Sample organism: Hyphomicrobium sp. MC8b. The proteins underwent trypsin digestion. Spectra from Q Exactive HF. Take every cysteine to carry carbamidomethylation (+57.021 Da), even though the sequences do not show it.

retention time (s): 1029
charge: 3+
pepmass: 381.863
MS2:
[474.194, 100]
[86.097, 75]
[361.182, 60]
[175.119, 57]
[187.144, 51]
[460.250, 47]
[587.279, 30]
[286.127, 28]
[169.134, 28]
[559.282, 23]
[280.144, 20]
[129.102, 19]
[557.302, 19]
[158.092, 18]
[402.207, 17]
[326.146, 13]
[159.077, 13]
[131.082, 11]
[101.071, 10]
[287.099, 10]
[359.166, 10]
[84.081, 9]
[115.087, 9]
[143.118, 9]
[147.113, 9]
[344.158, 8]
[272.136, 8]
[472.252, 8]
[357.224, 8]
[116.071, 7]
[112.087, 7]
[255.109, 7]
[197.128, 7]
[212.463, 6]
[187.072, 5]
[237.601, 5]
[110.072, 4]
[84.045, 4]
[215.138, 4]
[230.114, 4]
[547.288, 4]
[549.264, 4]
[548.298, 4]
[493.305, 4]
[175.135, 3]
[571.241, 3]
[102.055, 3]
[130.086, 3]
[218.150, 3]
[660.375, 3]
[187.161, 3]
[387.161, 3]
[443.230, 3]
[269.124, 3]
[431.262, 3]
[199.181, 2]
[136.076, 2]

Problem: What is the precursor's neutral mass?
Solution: 1142.567 Da = 3 × (m/z − 1.00728).

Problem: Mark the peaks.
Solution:
b4: 474.194
Imm-L/I: 86.097
y3: 361.182
y1: 175.119
y4: 460.250
b5: 587.279
int(PV-CO): 169.134
a5: 559.282
y5: 557.302
y1-NH3: 158.092
int(GE-CO): 159.077
b3: 359.166
y3-NH3: 344.158
int(DR): 272.136
Imm-R-NH3: 112.087
int(PV): 197.128
int(GE): 187.072
b4++: 237.601
Imm-E-H2O: 84.045
Imm-E: 102.055
int(DRD): 387.161
y4-NH3: 443.230

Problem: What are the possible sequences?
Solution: SDRDIPVGER (prob. 99%)

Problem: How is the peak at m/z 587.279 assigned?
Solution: What appears at m/z 587.279 is b5, namely the first 5 residues (SDRDI), charge 1+.

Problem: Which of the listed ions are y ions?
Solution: y1, y3, y4 and y5.